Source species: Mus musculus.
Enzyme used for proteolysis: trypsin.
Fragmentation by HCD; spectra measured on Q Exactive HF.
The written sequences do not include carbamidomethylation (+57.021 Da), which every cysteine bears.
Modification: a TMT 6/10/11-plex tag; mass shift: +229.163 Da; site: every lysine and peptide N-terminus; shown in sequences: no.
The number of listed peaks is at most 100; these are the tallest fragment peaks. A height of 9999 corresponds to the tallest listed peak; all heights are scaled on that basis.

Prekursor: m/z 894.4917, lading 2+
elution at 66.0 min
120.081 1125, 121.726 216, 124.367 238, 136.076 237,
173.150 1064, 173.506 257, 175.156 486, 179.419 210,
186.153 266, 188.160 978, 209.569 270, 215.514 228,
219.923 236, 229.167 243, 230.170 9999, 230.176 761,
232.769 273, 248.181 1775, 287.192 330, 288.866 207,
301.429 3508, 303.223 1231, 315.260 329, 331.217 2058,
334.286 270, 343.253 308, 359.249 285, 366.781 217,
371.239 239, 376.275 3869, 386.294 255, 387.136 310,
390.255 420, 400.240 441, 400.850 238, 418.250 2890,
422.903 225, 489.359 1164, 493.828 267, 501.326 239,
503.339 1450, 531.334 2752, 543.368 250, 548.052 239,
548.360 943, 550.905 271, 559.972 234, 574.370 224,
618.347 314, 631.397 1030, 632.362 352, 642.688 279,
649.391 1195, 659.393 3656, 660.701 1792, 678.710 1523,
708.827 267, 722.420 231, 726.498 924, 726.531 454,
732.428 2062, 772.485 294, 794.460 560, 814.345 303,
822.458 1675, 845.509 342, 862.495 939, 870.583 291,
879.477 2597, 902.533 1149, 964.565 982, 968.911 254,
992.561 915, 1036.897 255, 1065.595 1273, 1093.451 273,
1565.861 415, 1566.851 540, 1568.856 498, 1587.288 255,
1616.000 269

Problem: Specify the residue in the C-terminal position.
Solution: K, lysine.

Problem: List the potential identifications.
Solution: TSLQYGIM(+15.99)CLK [near certain]

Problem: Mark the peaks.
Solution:
136.076  immonium Y
230.170  whole tag
303.223  a1
331.217  b1
359.249  y1-17
376.275  y1
390.255  a2
400.240  b2-18
418.250  b2
489.359  y2
503.339  a3
531.334  b3
631.397  a4
632.362  y3-17
649.391  y3
659.393  b4
732.428  y4-64
794.460  a5
822.458  b5
845.509  y5-64
862.495  precursor-64^2
879.477  b6
902.533  y6-64
964.565  a7
992.561  b7
1065.595  y7-64

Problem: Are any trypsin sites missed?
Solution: No, none.

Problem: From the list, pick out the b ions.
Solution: b1, b2, b3, b4, b5, b6 and b7.

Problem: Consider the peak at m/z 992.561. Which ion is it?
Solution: For m/z 992.561, the assignment is b7: the first 7 residues (TSLQYGI), charge 1+.

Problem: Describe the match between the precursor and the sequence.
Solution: Taking 894.4936 as the calculated m/z, the error equals -2.2 ppm.